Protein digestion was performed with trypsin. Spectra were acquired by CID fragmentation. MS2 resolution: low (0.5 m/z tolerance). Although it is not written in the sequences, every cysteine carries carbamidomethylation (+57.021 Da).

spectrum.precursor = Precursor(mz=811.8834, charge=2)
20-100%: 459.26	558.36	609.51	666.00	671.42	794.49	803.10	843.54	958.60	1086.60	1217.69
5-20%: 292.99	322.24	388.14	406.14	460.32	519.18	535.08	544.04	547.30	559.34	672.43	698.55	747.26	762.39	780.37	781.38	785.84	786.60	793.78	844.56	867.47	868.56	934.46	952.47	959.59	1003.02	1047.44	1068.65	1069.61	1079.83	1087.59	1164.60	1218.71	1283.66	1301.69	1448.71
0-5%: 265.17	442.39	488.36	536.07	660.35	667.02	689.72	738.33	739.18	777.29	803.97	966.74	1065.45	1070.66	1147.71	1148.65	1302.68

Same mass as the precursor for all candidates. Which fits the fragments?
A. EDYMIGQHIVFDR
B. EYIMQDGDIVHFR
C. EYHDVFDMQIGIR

(B)

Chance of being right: 99%
Ions assigned: precursor-H2O++ = 803.10 | y7 = 843.54 | y8 = 958.60 | y10++ = 609.51 | y11++ = 666.00 | y3 = 459.26 | y10 = 1217.69 | y9 = 1086.60 | y4 = 558.36 | y5 = 671.42 | y8 M+1 = 959.59 | y9 M+1 = 1087.59 | y7 M+1 = 844.56 | y10 M+1 = 1218.71 | y9-NH3 = 1069.61 | b11 = 1301.69 | y5 M+1 = 672.43 | b3 = 406.14 | y2 = 322.24 | y9-H2O++ = 535.08 | y4 M+1 = 559.34 | b6-H2O = 762.39 | b2 = 292.99 | b3-H2O = 388.14 | b6 = 780.37 | b8 = 952.47 | y3 M+1 = 460.32 | b10 = 1164.60 | b4-H2O = 519.18 | b9-H2O = 1047.44 | b11-H2O = 1283.66 | y9++ = 544.04 | y9-H2O = 1068.65 | b12 = 1448.71 | b8-H2O = 934.46 | b9 = 1065.45 | a2 = 265.17 | y9-NH3 M+1 = 1070.66 | b11 M+1 = 1302.68